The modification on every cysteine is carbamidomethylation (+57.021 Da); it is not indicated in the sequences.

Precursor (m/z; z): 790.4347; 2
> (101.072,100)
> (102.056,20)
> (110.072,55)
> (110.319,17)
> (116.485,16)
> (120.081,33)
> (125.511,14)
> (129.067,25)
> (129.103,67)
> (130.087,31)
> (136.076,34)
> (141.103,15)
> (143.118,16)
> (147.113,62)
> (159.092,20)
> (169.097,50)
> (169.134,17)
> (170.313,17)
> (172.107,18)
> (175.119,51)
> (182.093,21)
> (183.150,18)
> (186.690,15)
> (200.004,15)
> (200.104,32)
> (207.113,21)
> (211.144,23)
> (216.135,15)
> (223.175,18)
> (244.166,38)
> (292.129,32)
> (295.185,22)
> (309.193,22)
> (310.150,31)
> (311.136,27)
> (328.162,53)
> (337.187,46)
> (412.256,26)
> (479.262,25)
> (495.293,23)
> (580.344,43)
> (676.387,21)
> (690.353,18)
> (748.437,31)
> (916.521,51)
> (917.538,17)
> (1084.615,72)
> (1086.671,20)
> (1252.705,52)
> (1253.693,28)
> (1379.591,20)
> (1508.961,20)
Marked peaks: 147.113 y1+ +K, 244.166 y2+ +P, 412.256 y4+ +PA, 580.344 y6+ +PA, 748.437 y8+ +PA, 916.521 y10+ +PA, 1084.615 y12+ +PA, 1252.705 y14+ +PA, 200.104 b2+ +QA, 328.162 b3+ +Q, 129.103 y1-H2O+, 130.087 y1-NH3+, 182.093 b2-H2O+, 310.150 b3-H2O+, 311.136 b3-NH3+, 101.072 a1+, 172.107 a2+, 141.103 int. PA-CO, 169.097 int. PA, 337.187 int. PAPA
Interpretation: QAQPAPAPAPAPAPAPK
Conf.: confident, 99%
PTMs: none | Formula: C72H114N20O20 | Mass error: +1.9 ppm | Matched intensity: 54% | Cleavages seen: 9 of 16 | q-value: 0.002 | Observed mass: 1578.855 Da | Residues the ladder does not order: Q1-A2, P4-A5, P6-A7, P8-A9, P10-A11, P12-A13, P14-A15

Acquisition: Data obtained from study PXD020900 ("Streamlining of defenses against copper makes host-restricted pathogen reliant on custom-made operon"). Taxonomy: Bordetella bronchiseptica. Experimental condition: material: cells; medium: Stainer-Scholte medium. The sample was digested using trypsin. The measurements were made on Q Exactive.